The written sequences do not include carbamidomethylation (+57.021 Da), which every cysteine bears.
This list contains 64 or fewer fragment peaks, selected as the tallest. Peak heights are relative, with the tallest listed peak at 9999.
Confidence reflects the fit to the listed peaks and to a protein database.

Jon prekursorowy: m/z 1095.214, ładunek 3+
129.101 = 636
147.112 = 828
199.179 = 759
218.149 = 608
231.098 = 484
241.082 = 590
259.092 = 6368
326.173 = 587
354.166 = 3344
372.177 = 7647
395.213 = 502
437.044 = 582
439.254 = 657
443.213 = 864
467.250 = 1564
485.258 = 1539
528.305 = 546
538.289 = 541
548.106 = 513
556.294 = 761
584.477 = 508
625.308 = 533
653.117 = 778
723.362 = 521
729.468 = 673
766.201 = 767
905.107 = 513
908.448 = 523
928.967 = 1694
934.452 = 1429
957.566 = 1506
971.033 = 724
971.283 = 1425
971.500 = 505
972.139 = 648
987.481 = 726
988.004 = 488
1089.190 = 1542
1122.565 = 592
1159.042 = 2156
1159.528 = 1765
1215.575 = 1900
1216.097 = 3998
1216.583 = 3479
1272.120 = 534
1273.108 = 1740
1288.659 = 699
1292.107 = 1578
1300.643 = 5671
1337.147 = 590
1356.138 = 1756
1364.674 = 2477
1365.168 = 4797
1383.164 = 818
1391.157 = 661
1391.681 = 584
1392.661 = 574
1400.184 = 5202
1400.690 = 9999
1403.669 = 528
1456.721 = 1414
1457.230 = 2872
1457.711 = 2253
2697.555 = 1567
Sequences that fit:
#1 EELIAQGLLESEDRPAEDSEDEVLAELRK: 0.90
Modifications: none
Elemental formula: C138H227N37O55
Theoretical neutral mass: 3282.6103 Da
Precursor neutral mass: 3282.620 Da
Residues the ladder does not order: E10-D13, R14-D18, S19-D21, E22-V23, L24-R28
Labelled peaks:
y1-H2O 129.101
y1 147.112
a2 231.098
b2-H2O 241.082
b2 259.092
b3-H2O 354.166
b3 372.177
b4-H2O 467.250
b4 485.258
y4-NH3 528.305
b5-H2O 538.289
b5 556.294
b7-H2O 723.362
y6 729.468
y16++ 928.967
y8 957.566
precursor-H2O+++ 1089.190
y20++ 1159.042
y21++ 1215.575
y22++ 1272.120
y11 1288.659
y23-NH3++ 1292.107
y23++ 1300.643
y24-NH3++ 1356.138
y24++ 1364.674
y24++ M+1 1365.168
y25-H2O++ 1391.157
y25-NH3++ 1391.681
y25++ 1400.184
y25++ M+1 1400.690
y26++ 1456.721
y26++ M+1 1457.230

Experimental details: Sample: Homo sapiens. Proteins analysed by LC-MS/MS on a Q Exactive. Sample conditions: method: Q Exactive, LC-MS/MS. Digestion was done with trypsin. Method used for fragmentation: HCD.